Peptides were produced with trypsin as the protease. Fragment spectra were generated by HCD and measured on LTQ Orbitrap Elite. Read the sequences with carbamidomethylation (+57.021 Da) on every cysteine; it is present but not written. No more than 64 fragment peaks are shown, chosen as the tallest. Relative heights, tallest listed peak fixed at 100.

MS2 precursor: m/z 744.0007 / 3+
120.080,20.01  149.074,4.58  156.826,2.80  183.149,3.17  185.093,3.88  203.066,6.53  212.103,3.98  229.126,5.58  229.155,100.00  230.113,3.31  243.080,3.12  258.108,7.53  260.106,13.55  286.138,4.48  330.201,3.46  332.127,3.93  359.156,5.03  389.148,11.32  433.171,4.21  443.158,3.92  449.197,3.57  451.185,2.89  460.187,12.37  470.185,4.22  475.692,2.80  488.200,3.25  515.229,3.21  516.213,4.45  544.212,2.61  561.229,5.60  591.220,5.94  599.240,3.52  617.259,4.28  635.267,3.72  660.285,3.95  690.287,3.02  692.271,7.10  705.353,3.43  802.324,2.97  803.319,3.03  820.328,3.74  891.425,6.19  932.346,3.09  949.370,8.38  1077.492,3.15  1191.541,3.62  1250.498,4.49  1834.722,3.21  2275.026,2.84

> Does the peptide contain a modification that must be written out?
The answer is no.

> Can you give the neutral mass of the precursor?
2228.980 Da, where the mass equals 3 times (m/z − 1.00728).

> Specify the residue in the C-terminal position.
Leucine or isoleucine, written L/I.

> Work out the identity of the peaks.
229.16 = y2, 330.20 = y3, 260.11 = b2, 389.15 = b3, 460.19 = b4, 591.22 = b5, 692.27 = b6, 820.33 = b7, 949.37 = b8, 1250.50 = b11, 243.08 = b2-NH3, 443.16 = b4-NH3, 802.32 = b7-H2O, 932.35 = b8-NH3, 203.07 = internal SD, 212.10 = internal TQ-H2O, 230.11 = internal TQ, 258.11 = internal QE, 332.13 = internal EAM, 359.16 = internal TQE, 433.17 = internal EAMT, 120.08 = imm(F)

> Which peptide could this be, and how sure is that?
MQEAMTQEVSDVFSDTTTPI
Chance of being right: 0.99
Alternatives: n/a